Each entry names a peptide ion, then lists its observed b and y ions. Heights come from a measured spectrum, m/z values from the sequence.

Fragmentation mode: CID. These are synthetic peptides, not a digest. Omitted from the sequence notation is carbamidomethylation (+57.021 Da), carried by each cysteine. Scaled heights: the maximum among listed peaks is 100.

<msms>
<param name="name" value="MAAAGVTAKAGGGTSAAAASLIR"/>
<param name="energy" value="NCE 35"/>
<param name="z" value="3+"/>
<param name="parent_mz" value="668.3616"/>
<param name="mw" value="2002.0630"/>
<mz>201.147 203.085 274.122 288.203 315.700 345.159 351.219 401.218 401.287 402.181 430.253 436.737 465.247 480.777 488.319 501.249 509.288 522.269 537.799 559.356 566.309 572.793 602.297 616.309 630.393 651.827 665.875 673.334 687.346 701.394 701.430 722.864 751.918 758.383 772.468 801.429 801.452 801.899 829.963 858.441 859.500 865.481 872.466 901.000 914.983 929.487 936.518 960.547 986.509 1017.569 1043.530 1074.590 1131.612 1144.578 1202.649 1231.610 1302.647 1444.721</mz>
<ab>0.4 1.5 12.5 18.2 1.4 8.7 1.1 21.0 21.0 9.7 5.5 1.1 0.5 1.2 54.6 35.4 1.6 2.4 4.3 56.8 2.9 9.6 16.9 21.7 70.6 21.3 0.1 7.1 28.2 100.0 100.0 45.1 77.6 48.0 32.4 42.7 42.7 42.7 76.5 20.5 27.7 31.4 5.1 38.6 32.8 5.3 10.6 3.6 3.3 2.5 3.4 2.3 1.4 3.9 1.6 0.7 0.9 0.1</ab>
<assignment>"y_3++" "b_2+" "b_3+" "y_2+" "y_6++" "b_4+" "y_7++" "b_9++" "y_3+" "b_5+" "y_9++" "b_10++" "b_11++" "y_10++" "y_4+" "b_6+" "y_11++" "b_13++" "y_12++" "y_5+" "y_13++" "b_14++" "b_7+" "b_15++" "y_6+" "b_16++" "y_15++" "b_8+" "b_17++" "y_16++" "y_7+" "b_18++" "y_17++" "b_19++" "y_8+" "b_9+" "y_18++" "b_20++" "y_19++" "b_21++" "y_9+" "y_20++" "b_10+" "y_21++" "b_22++" "b_11+" "y_22++" "y_10+" "b_12+" "y_11+" "b_13+" "y_12+" "y_13+" "b_14+" "y_14+" "b_15+" "b_16+" "b_18+"</assignment>
</msms>

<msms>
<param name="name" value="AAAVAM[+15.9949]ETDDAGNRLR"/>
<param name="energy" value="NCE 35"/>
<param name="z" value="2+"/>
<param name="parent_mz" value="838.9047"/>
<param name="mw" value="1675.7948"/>
<mz>288.203 313.187 384.224 444.304 509.257 531.260 558.347 615.369 647.296 660.302 682.815 686.406 695.307 732.349 751.849 761.350 801.433 803.386 876.377 916.460 991.404 1017.507 1062.441 1119.462 1146.550 1233.505 1293.585 1364.622 1389.606 1502.690</mz>
<ab>1.6 4.7 3.5 3.3 8.9 4.5 2.0 17.1 8.4 12.0 4.6 100.0 1.6 3.3 5.9 6.0 60.2 9.5 10.3 3.4 31.0 4.7 29.8 1.3 1.5 2.9 0.2 0.6 3.1 6.2</ab>
<assignment>"y_2+" "b_4+" "b_5+" "y_3+" "y_9++" "b_6+" "y_4+" "y_5+" "y_11++" "b_7+" "y_12++" "y_6+" "b_14++" "y_13++" "b_15++" "b_8+" "y_7+" "y_15++" "b_9+" "y_8+" "b_10+" "y_9+" "b_11+" "b_12+" "y_10+" "b_13+" "y_11+" "y_12+" "b_14+" "b_15+"</assignment>
</msms>

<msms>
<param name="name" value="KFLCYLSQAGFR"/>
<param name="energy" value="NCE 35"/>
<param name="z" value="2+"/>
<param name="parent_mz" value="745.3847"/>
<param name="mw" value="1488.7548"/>
<mz>276.171 322.187 333.172 379.209 389.255 413.220 450.246 471.246 549.285 551.261 556.284 578.305 607.803 658.329 665.337 681.337 712.349 778.421 825.433 912.465 941.484 1040.523 1101.515 1111.560 1168.582 1214.599 1315.650 1361.667</mz>
<ab>7.2 3.7 2.1 9.1 100.0 10.2 18.4 2.2 6.8 10.5 5.7 31.4 8.5 8.8 70.0 26.9 33.4 45.4 20.6 16.3 49.5 9.5 70.3 6.9 2.8 76.0 10.7 44.6</ab>
<assignment>"b_2+" "y_2+" "y_6++" "y_3+" "b_3+" "b_6++" "y_4+" "y_8++" "b_4+" "y_9++" "b_9++" "y_5+" "y_10++" "b_11++" "y_6+" "y_11++" "b_5+" "y_7+" "b_6+" "b_7+" "y_8+" "b_8+" "y_9+" "b_9+" "b_10+" "y_10+" "b_11+" "y_11+"</assignment>
</msms>

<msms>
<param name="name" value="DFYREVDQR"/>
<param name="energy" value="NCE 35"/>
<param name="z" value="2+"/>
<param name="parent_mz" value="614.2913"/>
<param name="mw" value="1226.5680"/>
<mz>175.119 263.103 303.178 356.158 401.712 418.204 426.166 463.206 483.244 517.273 527.235 556.778 582.267 646.315 711.310 802.417 810.378 925.405 965.480 1053.464</mz>
<ab>0.4 0.2 59.9 0.1 0.3 0.4 0.2 0.1 0.4 0.7 0.1 20.2 0.7 0.8 0.9 0.1 6.2 100.0 0.1 1.0</ab>
<assignment>"y_1+" "b_2+" "y_2+" "b_5++" "y_6++" "y_3+" "b_3+" "b_7++" "y_7++" "y_4+" "b_8++" "y_8++" "b_4+" "y_5+" "b_5+" "y_6+" "b_6+" "b_7+" "y_7+" "b_8+"</assignment>
</msms>

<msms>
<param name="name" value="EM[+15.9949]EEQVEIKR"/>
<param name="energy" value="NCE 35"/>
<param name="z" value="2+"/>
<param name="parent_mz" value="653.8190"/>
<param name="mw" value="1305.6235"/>
<mz>277.085 303.214 386.737 406.128 416.298 451.259 515.780 535.170 545.341 589.298 644.409 663.229 762.297 772.468 891.340 901.510 1004.424 1030.553 1132.519 1177.588</mz>
<ab>1.4 3.4 0.5 0.9 6.5 1.8 2.8 1.4 10.8 7.7 100.0 0.2 0.9 5.3 1.5 3.4 0.8 5.3 1.3 0.6</ab>
<assignment>"b_2+" "y_2+" "y_6++" "b_3+" "y_3+" "y_7++" "y_8++" "b_4+" "y_4+" "y_9++" "y_5+" "b_5+" "b_6+" "y_6+" "b_7+" "y_7+" "b_8+" "y_8+" "b_9+" "y_9+"</assignment>
</msms>

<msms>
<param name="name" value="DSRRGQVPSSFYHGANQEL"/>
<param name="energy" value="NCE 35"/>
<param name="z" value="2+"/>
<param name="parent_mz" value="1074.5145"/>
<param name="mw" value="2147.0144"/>
<mz>359.167 389.203 492.254 503.246 515.268 572.290 574.283 583.267 609.305 631.305 675.310 700.349 759.366 768.363 787.877 788.873 799.417 817.384 823.395 880.417 895.434 896.470 931.427 944.446 983.502 1008.967 1017.001 1078.495 1165.527 1217.602 1252.559 1349.612 1380.666 1448.680 1517.724 1574.746 1576.739 1633.760 1645.783 1789.862</mz>
<ab>0.7 0.2 0.2 0.3 1.4 0.4 0.3 0.1 0.5 0.9 0.4 0.8 2.9 7.2 0.7 1.8 2.5 0.3 5.0 6.6 2.0 2.2 5.9 7.1 1.5 57.2 100.0 0.9 1.8 1.0 0.8 14.3 1.0 2.1 0.2 0.1 0.3 3.1 0.2 1.1</ab>
<assignment>"b_3+" "y_3+" "b_9++" "y_4+" "b_4+" "b_5+" "y_5+" "y_10++" "b_11++" "y_6+" "y_12++" "b_6+" "b_13++" "y_7+" "b_14++" "y_14++" "b_7+" "y_15++" "b_15++" "b_16++" "y_16++" "b_8+" "y_8+" "b_17++" "b_9+" "b_18++" "y_18++" "y_9+" "y_10+" "b_11+" "y_11+" "y_12+" "b_12+" "y_13+" "b_13+" "b_14+" "y_14+" "y_15+" "b_15+" "y_16+"</assignment>
</msms>

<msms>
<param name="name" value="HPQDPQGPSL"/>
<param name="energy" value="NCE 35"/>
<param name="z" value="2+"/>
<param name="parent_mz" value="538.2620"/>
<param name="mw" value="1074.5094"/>
<mz>219.134 235.119 316.187 352.162 363.178 373.208 380.672 429.199 472.715 478.204 501.267 575.257 598.320 703.316 713.346 760.337 841.405 857.390 938.458 944.422</mz>
<ab>3.9 7.3 58.8 0.3 3.9 81.1 3.1 18.8 51.4 38.3 2.1 2.5 38.0 100.0 4.2 75.7 3.4 0.2 0.2 5.0</ab>
<assignment>"y_2+" "b_2+" "y_3+" "b_6++" "b_3+" "y_4+" "b_7++" "b_8++" "b_9++" "b_4+" "y_5+" "b_5+" "y_6+" "b_6+" "y_7+" "b_7+" "y_8+" "b_8+" "y_9+" "b_9+"</assignment>
</msms>

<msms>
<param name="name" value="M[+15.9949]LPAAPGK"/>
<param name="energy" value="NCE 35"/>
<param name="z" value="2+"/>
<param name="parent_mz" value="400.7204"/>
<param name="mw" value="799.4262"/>
<mz>147.113 204.134 261.127 270.661 301.187 358.180 372.224 429.217 443.261 500.254 540.314 597.307 653.398 654.328</mz>
<ab>0.2 0.2 38.2 4.8 4.5 0.7 1.0 0.7 1.2 3.4 100.0 0.2 0.6 0.3</ab>
<assignment>"y_1+" "y_2+" "b_2+" "y_6++" "y_3+" "b_3+" "y_4+" "b_4+" "y_5+" "b_5+" "y_6+" "b_6+" "y_7+" "b_7+"</assignment>
</msms>